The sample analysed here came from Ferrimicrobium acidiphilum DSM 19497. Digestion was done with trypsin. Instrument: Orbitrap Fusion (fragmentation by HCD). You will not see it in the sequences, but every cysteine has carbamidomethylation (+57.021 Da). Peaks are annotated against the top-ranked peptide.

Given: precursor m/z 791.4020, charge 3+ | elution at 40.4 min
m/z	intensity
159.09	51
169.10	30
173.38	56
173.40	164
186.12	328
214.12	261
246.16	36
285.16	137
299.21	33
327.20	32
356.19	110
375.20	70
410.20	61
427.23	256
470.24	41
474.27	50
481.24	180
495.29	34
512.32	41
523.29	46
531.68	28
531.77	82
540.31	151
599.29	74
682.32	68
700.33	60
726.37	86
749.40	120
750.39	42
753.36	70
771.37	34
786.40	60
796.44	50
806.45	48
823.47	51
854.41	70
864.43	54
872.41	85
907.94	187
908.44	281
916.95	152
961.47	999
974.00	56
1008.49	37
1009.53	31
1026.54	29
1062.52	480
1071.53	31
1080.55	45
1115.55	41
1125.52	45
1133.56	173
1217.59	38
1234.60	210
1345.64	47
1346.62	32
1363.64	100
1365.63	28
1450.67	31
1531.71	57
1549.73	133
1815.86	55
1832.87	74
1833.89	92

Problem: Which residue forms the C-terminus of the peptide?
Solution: That is arginine (R).

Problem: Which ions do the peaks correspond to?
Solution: 246.16 (y_2 +AR), 375.20 (y_3 +E), 474.27 (y_4 +V), 749.40 (y_6 +QF), 864.43 (y_7 +D), 961.47 (y_8 +P), 481.24 (y_8++), 1062.52 (y_9 +T), 531.77 (y_9++), 1133.56 (y_10 +A), 1234.60 (y_11 +T), 1363.64 (y_12 +E), 682.32 (y_12++), 1549.73 (y_13 +W), 1832.87 (y_16 +PSV), 916.95 (y_16++), 214.12 (b_2 +NV), 285.16 (b_3 +A), 356.19 (b_4 +A), 427.23 (b_5 +A), 540.31 (b_6 +I), 823.47 (b_9 +PSV), 1115.55 (y_10-H2O), 1217.59 (y_11-NH3), 1345.64 (y_12-H2O), 1346.62 (y_12-NH3), 1531.71 (y_13-H2O), 1815.86 (y_16-NH3), 907.94 (y_16-H2O++), 908.44 (y_16-NH3++), 1071.53 (y_20-NH3++), 410.20 (b_5-NH3), 523.29 (b_6-NH3), 806.45 (b_9-NH3), 186.12 (a_2), 512.32 (a_6), 327.20 (internal-AAAI), 599.29 (internal-PSVWE), 700.33 (internal-PSVWET), 159.09 (W immonium)

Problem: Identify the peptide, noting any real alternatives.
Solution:
* NVAAAIPSVWETATPDQFVEAR, 99%

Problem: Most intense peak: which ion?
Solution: The m/z 961.47 peak is y_8, meaning the last 8 residues (PDQFVEAR), charge 1+.